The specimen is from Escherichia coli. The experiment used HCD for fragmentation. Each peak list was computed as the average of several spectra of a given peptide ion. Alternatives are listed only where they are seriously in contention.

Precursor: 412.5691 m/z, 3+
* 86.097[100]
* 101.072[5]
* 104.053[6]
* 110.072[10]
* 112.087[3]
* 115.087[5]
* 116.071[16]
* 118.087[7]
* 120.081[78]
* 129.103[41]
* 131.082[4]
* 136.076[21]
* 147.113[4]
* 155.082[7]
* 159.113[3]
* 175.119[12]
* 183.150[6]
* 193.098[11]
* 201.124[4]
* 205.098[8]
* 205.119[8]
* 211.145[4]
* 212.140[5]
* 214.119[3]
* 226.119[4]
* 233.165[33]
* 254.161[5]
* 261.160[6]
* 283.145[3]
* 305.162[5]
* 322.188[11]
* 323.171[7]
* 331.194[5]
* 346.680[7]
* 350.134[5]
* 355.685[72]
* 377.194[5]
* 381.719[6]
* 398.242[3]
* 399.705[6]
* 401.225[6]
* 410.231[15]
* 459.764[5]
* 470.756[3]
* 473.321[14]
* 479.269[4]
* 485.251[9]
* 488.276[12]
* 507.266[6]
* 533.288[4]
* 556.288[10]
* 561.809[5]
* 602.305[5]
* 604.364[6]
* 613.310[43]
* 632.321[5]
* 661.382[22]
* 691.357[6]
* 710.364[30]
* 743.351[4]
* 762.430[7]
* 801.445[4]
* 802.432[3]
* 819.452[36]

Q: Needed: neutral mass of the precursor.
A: 1234.685 Da, the result of (m/z minus 1.00728) times 3.

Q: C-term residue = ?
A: K, lysine.

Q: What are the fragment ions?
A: 147.113 y1 +K | 473.321 y4 +GLR | 604.364 y5 +M | 661.382 y6 +G | 331.194 y6++ | 762.430 y7 +T | 381.719 y7++ | 819.452 y8 +G | 410.231 y8++ | 459.764 y9++ +V | 488.276 y10++ +G | 561.809 y11++ +F | 261.160 b2 +LF | 129.103 y1-H2O | 801.445 y8-H2O | 802.432 y8-NH3 | 401.225 y8-H2O++ | 479.269 y10-H2O++ | 233.165 a2 | 205.098 int. FG | 214.119 int. GVG | 86.097 imm(L/I) | 104.053 imm(M) | 112.087 imm(R-NH3) | 120.081 imm(F)

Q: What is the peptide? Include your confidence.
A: LFGVGTGMGLRK (confident, 99%)

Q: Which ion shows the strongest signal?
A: Peak at m/z 86.097, assigned imm(L/I): the immonium ion of leucine or isoleucine.

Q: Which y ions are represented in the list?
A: y1, y4, y5, y6, y7, y8, y9, y10 and y11.